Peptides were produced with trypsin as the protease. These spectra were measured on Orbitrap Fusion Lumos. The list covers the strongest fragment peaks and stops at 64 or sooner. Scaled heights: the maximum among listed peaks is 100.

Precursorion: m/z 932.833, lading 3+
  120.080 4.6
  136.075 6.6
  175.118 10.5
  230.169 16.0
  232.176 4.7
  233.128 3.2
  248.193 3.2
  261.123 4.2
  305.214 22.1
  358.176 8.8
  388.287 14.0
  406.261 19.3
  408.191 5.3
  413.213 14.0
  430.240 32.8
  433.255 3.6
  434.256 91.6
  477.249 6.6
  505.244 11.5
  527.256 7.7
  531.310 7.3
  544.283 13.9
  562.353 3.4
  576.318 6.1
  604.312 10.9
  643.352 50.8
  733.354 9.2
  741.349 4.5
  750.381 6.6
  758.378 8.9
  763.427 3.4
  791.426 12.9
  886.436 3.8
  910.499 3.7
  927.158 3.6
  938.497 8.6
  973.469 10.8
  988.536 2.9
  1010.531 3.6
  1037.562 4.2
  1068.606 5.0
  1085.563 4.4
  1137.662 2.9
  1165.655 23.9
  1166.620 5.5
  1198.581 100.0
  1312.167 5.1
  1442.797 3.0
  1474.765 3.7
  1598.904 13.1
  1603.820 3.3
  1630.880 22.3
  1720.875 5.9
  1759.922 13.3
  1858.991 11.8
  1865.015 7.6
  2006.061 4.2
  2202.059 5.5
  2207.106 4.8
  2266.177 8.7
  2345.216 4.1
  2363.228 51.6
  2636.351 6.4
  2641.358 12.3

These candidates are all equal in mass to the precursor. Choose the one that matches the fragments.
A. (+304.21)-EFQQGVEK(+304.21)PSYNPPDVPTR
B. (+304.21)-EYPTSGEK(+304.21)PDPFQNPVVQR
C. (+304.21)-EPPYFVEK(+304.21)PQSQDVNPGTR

C, sequence (+304.21)-EPPYFVEK(+304.21)PQSQDVNPGTR. The number of matched b and y ions is 3 for A, 3 for B and 20 for C.

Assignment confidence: high
Peak identities:
- y1+, 175.118
- y4+, 430.240
- y5+, 544.283
- y6+, 643.352
- y7+, 758.378
- y8+, 886.436
- y9+, 973.469
- y11+, 1198.581
- y12+, 1630.880
- y13+, 1759.922
- y14+, 1858.991
- y15+, 2006.061
- y17+, 2266.177
- y18+, 2363.228
- b1+, 434.256
- b2+, 531.310
- b4+, 791.426
- b5+, 938.497
- b6+, 1037.562
- b8+, 1598.904
- y4-NH3+, 413.213
- y5-NH3+, 527.256
- y7-NH3+, 741.349
- y18-H2O+, 2345.216
- a1+, 406.261
- a4+, 763.427
- a5+, 910.499
- parent-NH3+++, 927.158
- int(PY-CO), 233.128
- int(PY), 261.123
- int(PPY), 358.176
- int(PYF), 408.191
- int(PPYF), 505.244
- int(EK(+304.21)), 562.353
- int(PPYFV), 604.312
- int(PPYFVE), 733.354
- int(PYFVEK(+304.21)), 1068.606
- imm(F), 120.080
- imm(Y), 136.075
- intact tag, 305.214